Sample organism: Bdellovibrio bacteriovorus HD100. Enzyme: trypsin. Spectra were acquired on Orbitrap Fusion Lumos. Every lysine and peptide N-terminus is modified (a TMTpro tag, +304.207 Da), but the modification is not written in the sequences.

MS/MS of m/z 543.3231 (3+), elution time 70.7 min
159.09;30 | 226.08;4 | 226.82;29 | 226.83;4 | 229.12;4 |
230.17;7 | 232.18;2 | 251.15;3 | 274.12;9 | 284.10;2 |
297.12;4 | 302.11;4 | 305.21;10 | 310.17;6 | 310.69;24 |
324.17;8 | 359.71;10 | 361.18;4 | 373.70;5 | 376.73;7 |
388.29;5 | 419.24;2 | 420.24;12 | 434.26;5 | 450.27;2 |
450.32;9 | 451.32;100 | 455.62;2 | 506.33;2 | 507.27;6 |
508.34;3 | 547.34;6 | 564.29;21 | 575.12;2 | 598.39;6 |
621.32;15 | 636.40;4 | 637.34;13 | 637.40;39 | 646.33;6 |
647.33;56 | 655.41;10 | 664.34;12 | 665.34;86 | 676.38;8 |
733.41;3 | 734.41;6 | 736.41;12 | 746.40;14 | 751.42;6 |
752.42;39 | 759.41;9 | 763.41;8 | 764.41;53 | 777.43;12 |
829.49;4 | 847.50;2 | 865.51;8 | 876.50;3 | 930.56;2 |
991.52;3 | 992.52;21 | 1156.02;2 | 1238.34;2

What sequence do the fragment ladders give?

Neutral precursor mass: 1626.947 Da, from m/z 543.3231 at charge 3+.

The y series goes from the C-terminus, and its starting value is water plus a proton (19.018):
y1 451.32: +432.30 = K(+304.21)
y2 598.39: +147.07 = F
y3 655.41: +57.02 = G
Delta mass, final y ion to intact peptide (MH+): 972.54 = residues not identified by this step

b ions in order from the N-terminus, measured from a proton (1.007):
b1 434.26: +433.25 = E with the terminal +304.21
b2 547.34: +113.08 = L/I
b3 676.38: +129.04 = E
b4 777.43: +101.05 = T
b5 876.50: +99.07 = V

Between the cleavages of b 876.50 and y 655.41, by the precursor mass: 97.05 = P

Assigned peptide ELETVPGFK, theoretical mass 1626.948 Da. Telling L from I takes more than these masses.

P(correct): 0.99
What each peak is:
tag ion	305.21
y4 2+	376.73
b1	434.26
y1	451.32
b2	547.34
y2	598.39
y3	655.41
b3	676.38
b4-H2O	759.41
b4	777.43
b5	876.50
Further peaks fit a co-eluting peptide: DSGTVLDWK (3+), giving b2 507.27, b3 564.29, y2 637.40, b4 665.34, y3 752.42, b5 764.41, y4 865.51, b7 992.52